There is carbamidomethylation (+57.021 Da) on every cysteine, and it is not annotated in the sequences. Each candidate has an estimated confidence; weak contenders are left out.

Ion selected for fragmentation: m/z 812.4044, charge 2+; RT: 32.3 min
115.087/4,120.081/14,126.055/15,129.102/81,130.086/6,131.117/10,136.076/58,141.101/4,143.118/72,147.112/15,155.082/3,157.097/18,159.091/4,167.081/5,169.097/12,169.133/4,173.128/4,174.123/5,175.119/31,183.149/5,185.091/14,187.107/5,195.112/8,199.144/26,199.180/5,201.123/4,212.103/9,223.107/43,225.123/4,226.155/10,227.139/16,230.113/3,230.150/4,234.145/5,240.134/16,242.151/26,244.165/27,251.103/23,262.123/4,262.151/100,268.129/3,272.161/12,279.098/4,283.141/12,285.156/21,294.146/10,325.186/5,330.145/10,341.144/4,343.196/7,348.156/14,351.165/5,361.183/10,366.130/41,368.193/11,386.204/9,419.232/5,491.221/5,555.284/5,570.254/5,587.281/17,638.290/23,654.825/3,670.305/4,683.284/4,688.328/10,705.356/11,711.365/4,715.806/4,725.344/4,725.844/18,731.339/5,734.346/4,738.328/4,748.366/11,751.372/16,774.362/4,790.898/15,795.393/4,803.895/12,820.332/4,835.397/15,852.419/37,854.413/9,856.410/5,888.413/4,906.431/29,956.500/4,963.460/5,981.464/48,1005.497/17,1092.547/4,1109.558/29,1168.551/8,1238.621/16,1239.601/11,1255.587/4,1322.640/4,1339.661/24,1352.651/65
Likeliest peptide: [Carbamyl]-LQTEKETLFNDSR, probability 0.99
Modifications: carbamylation on the N-terminus
Molecular formula: C68H110N20O26
Monoisotopic mass: 1622.7900 Da
Precursor mass error: +2.6 ppm
Bonds covered: 11 of 12
Protein match: GRIP1-associated protein 1 (GRIPAP1, Q4V328)
Species: Homo sapiens
Precursor neutral mass: 1622.794 Da
Explained peaks: imm. F (120.081), a1 (129.102), b1 (157.097), y1 (175.119), y2 (262.151), b2-NH3 (268.129), b2 (285.156), b3-H2O (368.193), b3 (386.204), y4 (491.221), y9(2+) (555.284), y5 (638.290), b12(2+) (725.344), y12-NH3(2+) (725.844), y6 (751.372), p-NH3(2+) (803.895), y7-NH3 (835.397), y7 (852.419), b7-NH3 (856.410), y8-H2O (963.460), y8 (981.464), y9 (1109.558), y11 (1339.661)

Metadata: The origin of the sample is Homo sapiens. Tissue protein digested; peptides fractionated by basic reversed-phase LC into 12 fractions; label-free LC-MS/MS on Q Exactive (data-dependent acquisition), duplicate injections. Conditions of this sample: material: lung tissue; clinical group: lung squamous cell carcinoma tumor; method: label-free LC-MS/MS, Q Exactive, basic reversed-phase fractionation; fraction: bRPLC fraction 06. Digestion: trypsin. Acquired with HCD fragmentation.